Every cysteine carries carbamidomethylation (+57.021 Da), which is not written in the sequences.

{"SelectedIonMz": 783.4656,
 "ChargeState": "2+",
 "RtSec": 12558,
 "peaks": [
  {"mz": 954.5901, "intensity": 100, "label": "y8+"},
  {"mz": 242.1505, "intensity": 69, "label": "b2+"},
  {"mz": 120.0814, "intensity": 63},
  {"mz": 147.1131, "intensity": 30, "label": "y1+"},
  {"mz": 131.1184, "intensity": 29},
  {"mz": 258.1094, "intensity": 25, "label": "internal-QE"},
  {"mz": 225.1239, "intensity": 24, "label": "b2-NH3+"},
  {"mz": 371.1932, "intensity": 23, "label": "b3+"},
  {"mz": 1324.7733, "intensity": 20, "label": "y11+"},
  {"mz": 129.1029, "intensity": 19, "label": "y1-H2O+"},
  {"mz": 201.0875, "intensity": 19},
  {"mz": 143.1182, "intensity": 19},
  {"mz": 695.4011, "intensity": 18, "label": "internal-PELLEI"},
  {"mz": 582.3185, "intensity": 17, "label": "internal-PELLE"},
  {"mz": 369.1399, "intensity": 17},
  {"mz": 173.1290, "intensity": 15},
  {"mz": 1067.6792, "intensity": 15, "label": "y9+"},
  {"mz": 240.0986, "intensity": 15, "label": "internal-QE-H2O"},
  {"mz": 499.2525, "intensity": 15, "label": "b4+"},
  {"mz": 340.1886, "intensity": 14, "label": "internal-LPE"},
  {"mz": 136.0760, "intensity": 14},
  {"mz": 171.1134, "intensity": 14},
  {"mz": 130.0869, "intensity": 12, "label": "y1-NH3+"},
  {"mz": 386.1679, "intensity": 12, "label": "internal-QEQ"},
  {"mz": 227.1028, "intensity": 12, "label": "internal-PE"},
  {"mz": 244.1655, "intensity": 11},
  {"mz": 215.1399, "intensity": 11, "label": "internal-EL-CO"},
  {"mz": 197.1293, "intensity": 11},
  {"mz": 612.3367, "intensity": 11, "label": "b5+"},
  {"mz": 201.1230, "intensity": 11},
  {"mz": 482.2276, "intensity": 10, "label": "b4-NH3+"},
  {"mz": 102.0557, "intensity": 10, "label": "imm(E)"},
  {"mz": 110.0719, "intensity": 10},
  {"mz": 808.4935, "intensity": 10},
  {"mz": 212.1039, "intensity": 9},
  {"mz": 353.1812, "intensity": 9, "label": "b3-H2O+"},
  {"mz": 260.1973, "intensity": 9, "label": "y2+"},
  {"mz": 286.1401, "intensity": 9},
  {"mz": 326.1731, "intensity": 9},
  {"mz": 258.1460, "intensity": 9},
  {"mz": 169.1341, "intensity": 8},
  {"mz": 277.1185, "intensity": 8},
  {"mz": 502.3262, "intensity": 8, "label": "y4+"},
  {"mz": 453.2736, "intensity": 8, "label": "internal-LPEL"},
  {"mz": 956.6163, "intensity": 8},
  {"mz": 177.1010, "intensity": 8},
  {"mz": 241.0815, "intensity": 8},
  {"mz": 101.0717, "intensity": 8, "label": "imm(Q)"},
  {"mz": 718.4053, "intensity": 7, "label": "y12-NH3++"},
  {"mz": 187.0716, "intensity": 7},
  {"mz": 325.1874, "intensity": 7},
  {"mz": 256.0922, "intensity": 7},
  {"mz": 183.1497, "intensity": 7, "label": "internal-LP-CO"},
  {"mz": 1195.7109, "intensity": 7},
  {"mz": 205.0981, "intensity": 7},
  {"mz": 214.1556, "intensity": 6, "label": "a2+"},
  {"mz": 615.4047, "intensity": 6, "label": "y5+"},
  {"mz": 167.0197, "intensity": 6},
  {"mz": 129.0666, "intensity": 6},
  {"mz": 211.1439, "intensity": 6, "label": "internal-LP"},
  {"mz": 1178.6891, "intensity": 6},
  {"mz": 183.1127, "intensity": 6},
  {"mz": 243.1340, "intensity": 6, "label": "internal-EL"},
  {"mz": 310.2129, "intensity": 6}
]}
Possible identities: {"LQEQLPELLEIIK": 0.99}
PTMs: none; Calculated mass: 1564.9076 Da; Error: +5.8 ppm; Bond coverage: 8 of 12; Protein match: Conserved oligomeric Golgi complex subunit 2 (COG2, Q14746); Neutral mass: 1564.917 Da; Stretches of unproven order: L1-Q2, P6-L8, E10-I11

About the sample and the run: The biological material was derived from Homo sapiens. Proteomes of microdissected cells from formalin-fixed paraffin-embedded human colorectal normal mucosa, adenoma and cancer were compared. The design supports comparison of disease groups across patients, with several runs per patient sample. Sample conditions: material: colorectal tissue, microdissected cells (FFPE); clinical group: normal mucosa. The protease used was trypsin. Fragmentation technique: HCD.